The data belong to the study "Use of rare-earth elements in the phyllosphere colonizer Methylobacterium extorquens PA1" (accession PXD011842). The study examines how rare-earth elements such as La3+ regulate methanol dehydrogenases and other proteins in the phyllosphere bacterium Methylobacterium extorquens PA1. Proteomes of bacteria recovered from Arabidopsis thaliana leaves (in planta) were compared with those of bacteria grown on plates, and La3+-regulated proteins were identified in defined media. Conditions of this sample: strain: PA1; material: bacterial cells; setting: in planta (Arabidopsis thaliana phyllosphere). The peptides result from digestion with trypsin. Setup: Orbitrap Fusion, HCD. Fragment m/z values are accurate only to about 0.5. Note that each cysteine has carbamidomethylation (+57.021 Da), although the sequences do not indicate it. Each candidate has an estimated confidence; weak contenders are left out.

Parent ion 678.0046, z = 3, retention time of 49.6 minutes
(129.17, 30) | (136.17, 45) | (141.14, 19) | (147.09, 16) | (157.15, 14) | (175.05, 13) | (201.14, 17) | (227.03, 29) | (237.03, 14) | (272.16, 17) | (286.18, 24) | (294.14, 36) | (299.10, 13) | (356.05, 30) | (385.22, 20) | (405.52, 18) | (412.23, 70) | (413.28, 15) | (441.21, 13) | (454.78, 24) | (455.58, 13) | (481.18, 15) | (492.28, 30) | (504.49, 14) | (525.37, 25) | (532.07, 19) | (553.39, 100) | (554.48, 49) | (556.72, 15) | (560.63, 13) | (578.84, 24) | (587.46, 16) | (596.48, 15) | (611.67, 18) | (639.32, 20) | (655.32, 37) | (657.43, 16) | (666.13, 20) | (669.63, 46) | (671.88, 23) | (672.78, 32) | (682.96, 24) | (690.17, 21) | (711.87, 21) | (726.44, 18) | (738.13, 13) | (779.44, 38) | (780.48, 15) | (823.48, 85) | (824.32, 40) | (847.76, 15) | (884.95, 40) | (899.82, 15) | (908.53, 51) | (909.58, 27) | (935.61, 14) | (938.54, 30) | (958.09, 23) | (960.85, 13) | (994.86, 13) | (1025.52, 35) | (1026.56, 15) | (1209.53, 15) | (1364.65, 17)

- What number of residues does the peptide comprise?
  A total of 18 residues.

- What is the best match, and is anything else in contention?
    SRIPVPEEVSDPAYETSR | 99%

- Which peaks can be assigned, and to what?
  175.05 = y(1), 492.28 = y(4), 655.32 = y(5), 726.44 = y(6), 823.48 = y(7), 412.23 = y(7)^2, 938.54 = y(8), 1025.52 = y(9), 553.39 = b(5), 779.44 = b(7), 908.53 = b(8), 454.78 = b(8)^2, 1209.53 = b(11), 157.15 = y(1)-H2O, 1364.65 = y(12)-H2O, 682.96 = y(12)-H2O^2, 596.48 = b(11)-H2O^2, 525.37 = a(5), 504.49 = b(9)^2 or y(9)-H2O^2, 136.17 = immonium Y, 554.48 = b(5)+i, 780.48 = b(7)+i, 824.32 = y(7)+i, 909.58 = b(8)+i, 1026.56 = y(9)+i

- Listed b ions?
  b5, b7, b8 and b11.

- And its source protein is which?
  Putative ATP-independent RNA helicase, DEAD/DEAH-box family protein (TK0001_0872, A0A2N9AJF3), residues 428 to 445 (not unique: other genes encoding it, 1).

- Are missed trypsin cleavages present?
  Missed cleavages: 1; C-terminal to R2.